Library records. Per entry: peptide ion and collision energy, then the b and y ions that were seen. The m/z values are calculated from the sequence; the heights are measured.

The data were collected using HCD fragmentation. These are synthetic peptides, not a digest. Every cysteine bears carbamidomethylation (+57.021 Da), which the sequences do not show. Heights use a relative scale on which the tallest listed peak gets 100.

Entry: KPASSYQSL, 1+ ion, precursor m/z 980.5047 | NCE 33
132.102	4	y1
226.155	33	b2
297.192	50	b3
347.193	13	y3
384.224	53	b4
471.256	46	b5
510.256	7	y4
634.320	100	b6
684.320	7	y6
762.378	91	b7
849.410	50	b8
852.410	73	y8

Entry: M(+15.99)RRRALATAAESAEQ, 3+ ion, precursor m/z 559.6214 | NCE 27
147.076	62	y1
276.119	10	y2
347.156	2	y3
434.188	2	y4
522.298	1	b9^2
557.817	7	b10^2
622.338	20	b11^2
665.854	7	b12^2
687.383	12	b5
701.373	71	b13^2
765.894	100	b14^2

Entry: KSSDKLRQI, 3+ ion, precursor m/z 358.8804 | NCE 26
132.102	4	y1
216.134	5	b2
329.224	12	y5^2
386.737	9	y6^2
416.262	29	y3
418.193	11	b4
430.253	16	y7^2
473.769	100	y8^2
529.346	38	y4
657.441	7	y5
772.468	11	y6

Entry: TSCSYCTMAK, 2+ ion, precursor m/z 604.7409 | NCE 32
147.113	19	y1
189.087	44	b2
218.150	20	y2
349.118	3	b3
349.190	15	y3
387.170	2	y6^2
450.238	20	y4
510.701	25	y8^2
554.217	3	y9^2
610.269	43	y5
773.332	50	y6
860.364	100	y7
1020.395	64	y8
1107.427	12	y9

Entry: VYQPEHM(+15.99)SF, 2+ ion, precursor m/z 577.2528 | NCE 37
166.086	21	y1
253.118	8	y2
263.139	48	b2
391.198	9	b3
400.154	16	y3
537.213	79	y4
666.255	11	y5
763.308	100	y6
1054.430	4	y8

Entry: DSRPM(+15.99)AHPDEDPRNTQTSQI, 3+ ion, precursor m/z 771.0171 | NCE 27
132.102	7	y1
260.160	16	y2
347.193	7	y3
406.179	13	b7^2
512.219	12	b9^2
576.741	19	b10^2
634.254	100	b11^2
750.850	21	y13^2
811.352	37	b7
932.406	15	b16^2
982.929	15	b17^2
1026.445	24	b18^2
1044.543	44	y9
1090.475	16	b19^2
1267.501	11	b11

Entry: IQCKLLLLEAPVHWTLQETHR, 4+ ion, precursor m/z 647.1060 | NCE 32
175.119	17	y1
207.116	2	y3^2
242.150	41	b2
312.178	8	y2
322.183	5	b5^2
335.667	2	y5^2
378.725	19	b6^2
392.209	3	y6^2
402.181	7	b3
413.226	16	y3
435.267	23	b7^2
442.733	1	y7^2
468.577	14	y11^3
491.810	7	b8^2
492.257	8	y12^3
530.276	10	b4
535.773	7	y8^2
542.268	19	y4
556.331	7	b9^2
572.965	6	y14^3
591.849	2	b10^2
604.302	57	y9^2
610.660	2	y15^3
643.360	28	b5
648.355	6	y16^3
653.836	5	y10^2
670.327	21	y5
702.363	100	y11^2
728.748	1	y18^3
737.881	80	y12^2
756.444	47	b6
758.439	8	b13^2
782.091	24	y19^3
783.411	16	y6
802.402	83	y13^2
824.778	7	y20^3
858.944	74	y14^2
869.528	41	b7
884.458	32	y7
902.003	2	b15^2
915.487	28	y15^2
958.545	1	b16^2
972.029	13	y16^2
982.612	6	b8
1028.571	9	y17^2
1070.538	29	y8
1111.654	2	b9
1207.597	9	y9
1306.665	2	y10
1403.718	4	y11

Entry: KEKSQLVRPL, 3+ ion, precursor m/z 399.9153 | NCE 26
229.155	12	y2
237.140	2	b4^2
242.666	2	y4^2
258.145	4	b2
299.208	4	y5^2
301.169	1	b5^2
357.711	4	b6^2
385.256	32	y3
406.753	1	y7^2
470.801	15	y8^2
473.272	2	b4
484.324	100	y4
535.322	62	y9^2
597.408	59	y5
601.330	3	b5
714.414	1	b6
725.467	5	y6
812.499	20	y7

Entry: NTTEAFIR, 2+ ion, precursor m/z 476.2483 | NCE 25
175.119	6	y1
216.098	33	b2
288.203	5	y2
317.146	2	b3
318.179	1	y5^2
368.703	4	y6^2
419.227	4	y7^2
435.271	15	y3
446.188	1	b4
506.309	36	y4
517.225	1	b5
635.351	51	y5
736.399	100	y6
837.446	5	y7

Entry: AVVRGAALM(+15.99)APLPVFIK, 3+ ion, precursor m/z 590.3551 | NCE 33
147.113	12	y1
171.113	3	b2
204.136	1	y3^2
260.197	8	y2
270.181	1	b3
302.197	5	y5^2
313.193	5	b7^2
369.735	13	b8^2
407.265	45	y3
426.282	3	b4
442.784	2	y8^2
443.252	29	b9^2
478.771	5	b10^2
506.334	3	y4
554.341	20	b6
583.839	1	b12^2
603.386	88	y5
625.378	62	b7
716.471	12	y6
738.462	100	b8
813.523	87	y7
884.560	32	y8
956.535	16	b10
1031.596	3	y9
1166.671	2	b12

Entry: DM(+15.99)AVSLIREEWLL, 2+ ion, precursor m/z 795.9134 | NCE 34
132.102	44	y1
245.186	47	y2
263.070	100	b2
334.107	95	b3
433.175	10	b4
580.784	14	b10^2
730.366	12	b12^2
845.452	21	y6
958.536	25	y7
1071.620	20	y8
1158.652	74	y9
1160.562	37	b10
1257.720	24	y10
1328.757	27	y11
1346.641	16	b11

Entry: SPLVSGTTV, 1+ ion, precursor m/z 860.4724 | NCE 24
185.092	3	b2
219.134	4	y2
298.176	53	b3
320.182	2	y3
377.203	1	y4
397.245	100	b4
464.235	39	y5
484.277	59	b5
541.298	29	b6
563.304	38	y6
642.346	87	b7
676.388	7	y7
743.393	61	b8
773.440	5	y8